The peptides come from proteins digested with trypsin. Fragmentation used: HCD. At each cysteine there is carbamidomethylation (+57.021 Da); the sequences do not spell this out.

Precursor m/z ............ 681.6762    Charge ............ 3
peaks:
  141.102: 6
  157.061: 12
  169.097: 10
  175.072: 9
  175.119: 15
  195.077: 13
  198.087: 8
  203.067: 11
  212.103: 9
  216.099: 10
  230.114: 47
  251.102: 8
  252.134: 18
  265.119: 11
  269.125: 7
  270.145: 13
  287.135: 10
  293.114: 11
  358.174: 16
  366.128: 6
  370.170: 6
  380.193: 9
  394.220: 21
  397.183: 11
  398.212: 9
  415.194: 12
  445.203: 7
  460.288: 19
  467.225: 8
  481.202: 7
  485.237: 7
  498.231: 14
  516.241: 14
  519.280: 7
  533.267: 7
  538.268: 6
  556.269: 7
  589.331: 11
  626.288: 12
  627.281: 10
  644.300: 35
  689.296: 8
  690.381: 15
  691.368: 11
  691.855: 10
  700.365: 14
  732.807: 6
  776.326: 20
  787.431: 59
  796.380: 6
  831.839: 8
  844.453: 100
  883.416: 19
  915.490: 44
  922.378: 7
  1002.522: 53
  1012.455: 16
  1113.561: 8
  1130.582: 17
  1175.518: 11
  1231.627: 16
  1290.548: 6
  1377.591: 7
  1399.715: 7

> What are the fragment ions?
141.10 PA-CO internal, 169.10 PA internal, 175.12 y1, 198.09 QS-H2O internal, 212.10 b2-H2O, 216.10 QS internal, 230.11 b2, 252.13 PAT-H2O internal, 269.13 QSA-H2O internal, 270.15 PAT internal, 287.14 QSA internal, 358.17 b3, 394.22 y7(2+), 415.19 QQSA internal, 445.20 b4, 460.29 y4, 485.24 PATQS internal, 498.23 b5-H2O, 516.24 b5, 556.27 PATQSA internal, 589.33 y5, 626.29 b6-H2O, 644.30 b6, 690.38 y6, 691.86 y14-NH3(2+), 700.37 y14(2+), 787.43 y7, 844.45 y8, 915.49 y9, 1002.52 y10, 1113.56 y11-NH3, 1130.58 y11, 1231.63 y12, 1399.72 y14

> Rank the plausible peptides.
TQQSAQPATQSAGPTETLAR
Reliability: 0.99

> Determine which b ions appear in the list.
b2, b3, b4, b5 and b6.